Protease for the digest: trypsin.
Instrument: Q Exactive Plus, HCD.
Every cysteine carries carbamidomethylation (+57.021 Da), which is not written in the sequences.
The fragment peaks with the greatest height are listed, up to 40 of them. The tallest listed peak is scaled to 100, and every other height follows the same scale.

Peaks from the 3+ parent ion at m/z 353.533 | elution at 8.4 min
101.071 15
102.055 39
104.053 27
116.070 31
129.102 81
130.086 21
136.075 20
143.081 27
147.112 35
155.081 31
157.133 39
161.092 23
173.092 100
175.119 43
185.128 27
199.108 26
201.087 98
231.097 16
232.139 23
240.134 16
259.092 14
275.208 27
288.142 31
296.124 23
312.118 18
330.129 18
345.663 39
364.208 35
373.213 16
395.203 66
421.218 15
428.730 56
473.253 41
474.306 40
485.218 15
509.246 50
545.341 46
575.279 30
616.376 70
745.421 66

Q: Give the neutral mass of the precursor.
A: 1057.577 Da. Working: subtract the proton mass 1.00728 from the m/z, then multiply by 3.

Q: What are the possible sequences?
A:
1) IAEEAAAQKK (confidence 0.99)

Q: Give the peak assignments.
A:
ion	m/z
immonium Q	101.07
immonium E	102.06
y1-H2O+	129.10
y1-NH3+	130.09
y1+	147.11
a2+	157.13
b2+	185.13
y2+	275.21
internal-AEE-H2O	312.12
internal-AEE	330.13
y7-H2O++	364.21
y7++	373.21
y8-H2O++	428.73
y9++	473.25
y4+	474.31
y5+	545.34
y6+	616.38
y7+	745.42

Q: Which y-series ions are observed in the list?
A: y1, y2, y4, y5, y6, y7 and y9.